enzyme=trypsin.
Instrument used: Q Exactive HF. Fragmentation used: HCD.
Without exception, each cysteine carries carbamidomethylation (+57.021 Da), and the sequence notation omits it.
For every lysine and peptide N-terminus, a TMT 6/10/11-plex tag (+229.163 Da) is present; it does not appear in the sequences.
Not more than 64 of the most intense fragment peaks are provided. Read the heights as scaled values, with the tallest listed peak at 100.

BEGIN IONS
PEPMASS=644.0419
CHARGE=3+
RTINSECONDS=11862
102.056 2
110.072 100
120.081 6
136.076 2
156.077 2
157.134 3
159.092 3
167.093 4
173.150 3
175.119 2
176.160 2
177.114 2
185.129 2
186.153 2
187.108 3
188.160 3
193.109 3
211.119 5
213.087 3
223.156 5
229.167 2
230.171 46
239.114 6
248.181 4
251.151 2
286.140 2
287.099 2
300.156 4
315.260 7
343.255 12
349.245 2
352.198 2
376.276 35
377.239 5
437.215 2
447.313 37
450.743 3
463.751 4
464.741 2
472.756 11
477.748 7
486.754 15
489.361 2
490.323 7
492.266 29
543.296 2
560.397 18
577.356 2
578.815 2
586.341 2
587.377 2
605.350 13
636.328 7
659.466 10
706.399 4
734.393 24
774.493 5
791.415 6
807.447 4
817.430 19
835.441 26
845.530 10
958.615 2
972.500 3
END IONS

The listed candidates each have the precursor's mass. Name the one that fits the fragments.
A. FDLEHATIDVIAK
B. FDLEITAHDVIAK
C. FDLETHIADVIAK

Choice C, FDLETHIADVIAK. How many b and y ions does each candidate match? 11 for A, 11 for B and 17 for C.

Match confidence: firm, 99%
Fragment ions:
102.056 → immonium E
110.072 → immonium H
120.081 → immonium F
157.134 → int IA-CO
185.129 → int IA
211.119 → int TH-CO
223.156 → int HI-CO
230.171 → tag ion
239.114 → int TH
251.151 → int HI
286.140 → int ADV
300.156 → int IAD
349.245 → a1
352.198 → int THI
376.276 → y1
377.239 → b1
437.215 → int HIAD
447.313 → y2
477.748 → b6-H2O^2
486.754 → b6^2
492.266 → b2
543.296 → b7^2
560.397 → y3
577.356 → a3
578.815 → b8^2
605.350 → b3
636.328 → b9^2
659.466 → y4
706.399 → a4
734.393 → b4
774.493 → y5
807.447 → a5
817.430 → b5-H2O
835.441 → b5
845.530 → y6
958.615 → y7
972.500 → b6